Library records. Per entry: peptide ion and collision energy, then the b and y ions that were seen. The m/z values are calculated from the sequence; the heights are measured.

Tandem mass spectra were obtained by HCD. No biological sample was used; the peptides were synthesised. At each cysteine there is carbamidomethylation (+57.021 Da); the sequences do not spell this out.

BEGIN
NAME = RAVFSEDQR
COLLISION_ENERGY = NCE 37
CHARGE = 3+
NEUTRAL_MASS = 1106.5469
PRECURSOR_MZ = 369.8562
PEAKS
Masse 175.119, Int. 580 [y1];
Masse 228.146, Int. 380 [b2];
Masse 303.178, Int. 970 [y2];
Masse 327.214, Int. 1000 [b3];
Masse 418.204, Int. 210 [y3];
Masse 474.282, Int. 200 [b4];
Masse 547.247, Int. 120 [y4];
Masse 561.314, Int. 40 [b5];
Masse 634.279, Int. 160 [y5]
END

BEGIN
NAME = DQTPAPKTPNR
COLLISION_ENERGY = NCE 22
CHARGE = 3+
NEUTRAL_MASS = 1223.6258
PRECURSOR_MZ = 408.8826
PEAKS
Masse 175.119, Int. 10 [y1];
Masse 193.611, Int. 20 [y3 2+];
Masse 244.093, Int. 260 [b2];
Masse 244.135, Int. 20 [y4 2+];
Masse 345.140, Int. 80 [b3];
Masse 356.709, Int. 240 [y6 2+];
Masse 386.215, Int. 90 [y3];
Masse 392.227, Int. 80 [y7 2+];
Masse 440.754, Int. 610 [y8 2+];
Masse 487.262, Int. 130 [y4];
Masse 491.277, Int. 1000 [y9 2+];
Masse 555.307, Int. 10 [y10 2+];
Masse 615.357, Int. 10 [y5];
Masse 712.410, Int. 90 [y6];
Masse 783.447, Int. 10 [y7]
END

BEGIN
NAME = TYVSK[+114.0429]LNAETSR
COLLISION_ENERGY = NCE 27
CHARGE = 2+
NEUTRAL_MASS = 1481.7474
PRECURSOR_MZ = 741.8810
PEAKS
Masse 262.151, Int. 130 [y2];
Masse 265.118, Int. 750 [b2];
Masse 363.199, Int. 160 [y3];
Masse 364.187, Int. 190 [b3];
Masse 492.241, Int. 130 [y4];
Masse 516.775, Int. 80 [y8 2+];
Masse 560.291, Int. 400 [y9 2+];
Masse 560.785, Int. 70 [b9 2+];
Masse 563.278, Int. 160 [y5];
Masse 609.826, Int. 490 [y10 2+];
Masse 677.321, Int. 570 [y6];
Masse 691.357, Int. 70 [y11 2+];
Masse 790.405, Int. 670 [y7];
Masse 806.441, Int. 110 [b6];
Masse 1032.543, Int. 240 [y8];
Masse 1119.575, Int. 1000 [y9];
Masse 1120.563, Int. 340 [b9];
Masse 1218.644, Int. 330 [y10]
END

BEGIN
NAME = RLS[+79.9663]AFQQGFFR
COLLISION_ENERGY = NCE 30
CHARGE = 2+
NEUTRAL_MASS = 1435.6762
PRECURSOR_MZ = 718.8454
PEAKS
Masse 175.119, Int. 440 [y1];
Masse 270.192, Int. 490 [b2];
Masse 526.277, Int. 230 [y4];
Masse 654.336, Int. 260 [y5];
Masse 655.296, Int. 120 [b5];
Masse 782.394, Int. 270 [y6];
Masse 783.355, Int. 210 [b6];
Masse 911.414, Int. 150 [b7];
Masse 929.463, Int. 370 [y7];
Masse 1000.500, Int. 1000 [y8];
Masse 1167.498, Int. 200 [y9];
Masse 1262.572, Int. 120 [b10]
END

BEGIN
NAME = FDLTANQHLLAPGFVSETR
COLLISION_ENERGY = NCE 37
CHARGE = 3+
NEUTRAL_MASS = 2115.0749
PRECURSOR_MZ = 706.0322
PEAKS
Masse 175.119, Int. 110 [y1];
Masse 263.103, Int. 490 [b2];
Masse 276.167, Int. 320 [y2];
Masse 376.187, Int. 50 [b3];
Masse 405.209, Int. 40 [y3];
Masse 446.730, Int. 130 [y8 2+];
Masse 464.220, Int. 20 [b8 2+];
Masse 477.234, Int. 30 [b4];
Masse 492.241, Int. 250 [y4];
Masse 548.271, Int. 20 [b5];
Masse 591.310, Int. 230 [y5];
Masse 663.862, Int. 30 [y12 2+];
Masse 738.378, Int. 130 [y6];
Masse 784.913, Int. 10 [y14 2+];
Masse 790.373, Int. 20 [b7];
Masse 795.400, Int. 360 [y7];
Masse 820.431, Int. 10 [y15 2+];
Masse 870.955, Int. 30 [y16 2+];
Masse 892.452, Int. 1000 [y8];
Masse 927.432, Int. 60 [b8];
Masse 963.489, Int. 450 [y9];
Masse 1040.516, Int. 50 [b9];
Masse 1076.573, Int. 470 [y10];
Masse 1153.600, Int. 40 [b10];
Masse 1189.658, Int. 240 [y11];
Masse 1224.637, Int. 20 [b11];
Masse 1326.716, Int. 110 [y12]
END

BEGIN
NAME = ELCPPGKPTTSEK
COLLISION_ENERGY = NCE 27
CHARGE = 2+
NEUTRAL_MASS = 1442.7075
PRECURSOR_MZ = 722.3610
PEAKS
Masse 147.113, Int. 56 [y1];
Masse 243.134, Int. 83 [b2];
Masse 363.187, Int. 28 [y3];
Masse 403.165, Int. 306 [b3];
Masse 472.756, Int. 56 [y9 2+];
Masse 521.282, Int. 722 [y10 2+];
Masse 601.298, Int. 639 [y11 2+];
Masse 657.840, Int. 28 [y12 2+];
Masse 662.336, Int. 111 [y6];
Masse 847.452, Int. 56 [y8];
Masse 944.505, Int. 194 [y9];
Masse 1041.557, Int. 1000 [y10];
Masse 1201.588, Int. 56 [y11]
END

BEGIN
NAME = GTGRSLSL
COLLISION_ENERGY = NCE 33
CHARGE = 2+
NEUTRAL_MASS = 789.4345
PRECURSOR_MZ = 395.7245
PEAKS
Masse 132.102, Int. 750 [y1];
Masse 159.076, Int. 140 [b2];
Masse 219.134, Int. 520 [y2];
Masse 330.177, Int. 30 [b7 2+];
Masse 372.199, Int. 190 [b4];
Masse 459.231, Int. 370 [b5];
Masse 572.315, Int. 430 [b6];
Masse 575.351, Int. 30 [y5];
Masse 632.373, Int. 1000 [y6];
Masse 659.347, Int. 490 [b7];
Masse 733.420, Int. 20 [y7]
END

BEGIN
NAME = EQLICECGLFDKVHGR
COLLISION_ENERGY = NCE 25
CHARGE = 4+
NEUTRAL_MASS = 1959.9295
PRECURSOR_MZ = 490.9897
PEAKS
Masse 232.140, Int. 20 [y2];
Masse 258.108, Int. 70 [b2];
Masse 298.685, Int. 40 [y5 2+];
Masse 324.519, Int. 20 [y8 3+];
Masse 356.198, Int. 30 [y6 2+];
Masse 369.199, Int. 50 [y3];
Masse 371.193, Int. 60 [b3];
Masse 396.870, Int. 100 [y10 3+];
Masse 429.733, Int. 230 [y7 2+];
Masse 439.884, Int. 70 [y11 3+];
Masse 468.268, Int. 40 [y4];
Masse 484.277, Int. 50 [b4];
Masse 486.275, Int. 70 [y8 2+];
Masse 493.227, Int. 1000 [y12 3+];
Masse 514.785, Int. 420 [y9 2+];
Masse 530.922, Int. 510 [y13 3+];
Masse 568.617, Int. 220 [y14 3+];
Masse 594.801, Int. 280 [y10 2+];
Masse 596.363, Int. 20 [y5];
Masse 644.307, Int. 40 [b5];
Masse 659.322, Int. 200 [y11 2+];
Masse 739.337, Int. 480 [y12 2+];
Masse 773.350, Int. 30 [b6];
Masse 795.879, Int. 20 [y13 2+];
Masse 796.876, Int. 20 [b13 2+];
Masse 858.458, Int. 20 [y7]
END

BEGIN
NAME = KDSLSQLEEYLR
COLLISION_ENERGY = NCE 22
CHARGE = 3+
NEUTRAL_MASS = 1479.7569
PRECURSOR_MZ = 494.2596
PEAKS
Masse 175.119, Int. 160 [y1];
Masse 226.137, Int. 30 [y3 2+];
Masse 244.129, Int. 40 [b2];
Masse 266.142, Int. 20 [b5 2+];
Masse 288.203, Int. 120 [y2];
Masse 290.658, Int. 30 [y4 2+];
Masse 330.172, Int. 110 [b6 2+];
Masse 331.161, Int. 20 [b3];
Masse 355.179, Int. 80 [y5 2+];
Masse 386.714, Int. 170 [b7 2+];
Masse 411.721, Int. 190 [y6 2+];
Masse 444.245, Int. 200 [b4];
Masse 451.266, Int. 330 [y3];
Masse 475.751, Int. 40 [y7 2+];
Masse 515.756, Int. 50 [b9 2+];
Masse 519.267, Int. 30 [y8 2+];
Masse 531.277, Int. 140 [b5];
Masse 580.309, Int. 960 [y4];
Masse 597.288, Int. 20 [b10 2+];
Masse 659.336, Int. 960 [b6];
Masse 709.352, Int. 1000 [y5];
Masse 772.420, Int. 300 [b7];
Masse 822.436, Int. 330 [y6];
Masse 901.463, Int. 70 [b8];
Masse 1030.505, Int. 30 [b9]
END

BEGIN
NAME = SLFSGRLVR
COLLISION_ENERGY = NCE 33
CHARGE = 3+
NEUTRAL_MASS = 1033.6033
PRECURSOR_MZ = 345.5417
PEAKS
Masse 175.119, Int. 311 [y1];
Masse 201.123, Int. 56 [b2];
Masse 274.187, Int. 44 [y2];
Masse 300.701, Int. 44 [y5 2+];
Masse 344.217, Int. 233 [y6 2+];
Masse 387.271, Int. 100 [y3];
Masse 417.751, Int. 1000 [y7 2+];
Masse 474.293, Int. 78 [y8 2+];
Masse 687.426, Int. 22 [y6]
END

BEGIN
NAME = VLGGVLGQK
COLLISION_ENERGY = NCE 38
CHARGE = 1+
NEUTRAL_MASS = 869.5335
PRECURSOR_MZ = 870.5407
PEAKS
Masse 147.113, Int. 260 [y1];
Masse 213.160, Int. 330 [b2];
Masse 270.181, Int. 160 [b3];
Masse 275.171, Int. 120 [y2];
Masse 327.203, Int. 1000 [b4];
Masse 332.193, Int. 680 [y3];
Masse 426.271, Int. 220 [b5];
Masse 445.277, Int. 590 [y4];
Masse 539.355, Int. 20 [b6];
Masse 544.345, Int. 70 [y5];
Masse 596.377, Int. 10 [b7];
Masse 601.367, Int. 80 [y6];
Masse 658.388, Int. 190 [y7];
Masse 771.472, Int. 80 [y8]
END

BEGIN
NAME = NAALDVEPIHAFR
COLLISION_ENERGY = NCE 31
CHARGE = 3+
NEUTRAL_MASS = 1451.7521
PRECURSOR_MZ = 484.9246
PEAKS
Masse 175.119, Int. 90 [y1];
Masse 186.087, Int. 420 [b2];
Masse 257.124, Int. 260 [b3];
Masse 265.645, Int. 110 [y4 2+];
Masse 322.187, Int. 60 [y2];
Masse 370.714, Int. 520 [y6 2+];
Masse 393.224, Int. 100 [y3];
Masse 435.235, Int. 50 [y7 2+];
Masse 484.769, Int. 150 [y8 2+];
Masse 530.283, Int. 230 [y4];
Masse 542.283, Int. 270 [y9 2+];
Masse 598.825, Int. 170 [y10 2+];
Masse 634.343, Int. 110 [y11 2+];
Masse 643.367, Int. 60 [y5];
Masse 740.420, Int. 1000 [y6];
Masse 869.463, Int. 330 [y7];
Masse 968.531, Int. 100 [y8];
Masse 1083.558, Int. 170 [y9]
END

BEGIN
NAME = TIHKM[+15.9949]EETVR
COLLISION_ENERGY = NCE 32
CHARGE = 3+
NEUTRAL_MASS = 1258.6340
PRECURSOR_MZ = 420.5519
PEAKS
Masse 175.119, Int. 420 [y1];
Masse 215.139, Int. 110 [b2];
Masse 274.187, Int. 120 [y2];
Masse 317.164, Int. 20 [y5 2+];
Masse 352.198, Int. 60 [b3];
Masse 375.235, Int. 380 [y3];
Masse 378.689, Int. 20 [b6 2+];
Masse 443.210, Int. 20 [b7 2+];
Masse 454.729, Int. 190 [y7 2+];
Masse 480.293, Int. 30 [b4];
Masse 504.278, Int. 210 [y4];
Masse 523.258, Int. 1000 [y8 2+];
Masse 579.800, Int. 20 [y9 2+];
Masse 633.320, Int. 250 [y5];
Masse 780.356, Int. 210 [y6];
Masse 908.451, Int. 100 [y7]
END

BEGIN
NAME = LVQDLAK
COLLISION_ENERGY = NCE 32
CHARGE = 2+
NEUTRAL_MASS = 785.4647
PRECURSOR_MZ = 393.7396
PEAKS
Masse 147.113, Int. 390 [y1];
Masse 213.160, Int. 240 [b2];
Masse 218.150, Int. 460 [y2];
Masse 331.234, Int. 510 [y3];
Masse 337.198, Int. 20 [y6 2+];
Masse 341.218, Int. 20 [b3];
Masse 446.261, Int. 360 [y4];
Masse 456.245, Int. 100 [b4];
Masse 574.320, Int. 1000 [y5];
Masse 673.388, Int. 730 [y6]
END